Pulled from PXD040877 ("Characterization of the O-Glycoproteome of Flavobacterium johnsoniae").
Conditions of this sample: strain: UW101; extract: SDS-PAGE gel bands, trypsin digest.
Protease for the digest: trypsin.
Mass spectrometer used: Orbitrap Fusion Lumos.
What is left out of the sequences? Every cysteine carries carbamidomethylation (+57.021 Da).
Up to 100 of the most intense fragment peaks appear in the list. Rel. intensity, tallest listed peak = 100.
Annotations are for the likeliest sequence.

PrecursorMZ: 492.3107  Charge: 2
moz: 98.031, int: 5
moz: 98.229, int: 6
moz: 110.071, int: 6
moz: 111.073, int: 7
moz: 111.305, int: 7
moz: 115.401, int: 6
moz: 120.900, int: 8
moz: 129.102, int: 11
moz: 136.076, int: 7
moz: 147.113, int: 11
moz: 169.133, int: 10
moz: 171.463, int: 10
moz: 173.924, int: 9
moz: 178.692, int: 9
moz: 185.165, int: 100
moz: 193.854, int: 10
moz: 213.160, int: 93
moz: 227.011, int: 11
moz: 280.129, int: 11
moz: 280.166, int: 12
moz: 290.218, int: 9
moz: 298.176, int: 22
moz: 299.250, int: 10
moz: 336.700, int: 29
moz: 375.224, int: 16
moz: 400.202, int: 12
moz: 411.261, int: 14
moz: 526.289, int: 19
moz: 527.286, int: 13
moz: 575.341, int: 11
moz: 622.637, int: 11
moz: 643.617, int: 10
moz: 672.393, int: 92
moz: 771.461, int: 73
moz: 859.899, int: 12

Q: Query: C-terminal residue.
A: Lysine (K).

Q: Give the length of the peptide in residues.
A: The peptide is 9 residues long.

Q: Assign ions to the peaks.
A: [(147.11, "y1 +K"), (375.22, "y3 +LD"), (575.34, "y5 +SI"), (672.39, "y6 +P"), (336.70, "y6²⁺"), (771.46, "y7 +V"), (213.16, "b2 +IV"), (129.10, "y1-H2O"), (185.17, "a2"), (280.17, "int(PSI-H2O)"), (298.18, "int(PSI)"), (411.26, "int(PSIL)"), (526.29, "int(PSILD)")]

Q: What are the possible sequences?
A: IVVPSILDK [very strong]

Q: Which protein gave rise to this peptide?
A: Lipoprotein with Yx(FWY)xxD motif (Fjoh_0163, A5FNL6), residues 236 to 244.

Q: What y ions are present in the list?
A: y1, y3, y5, y6 and y7.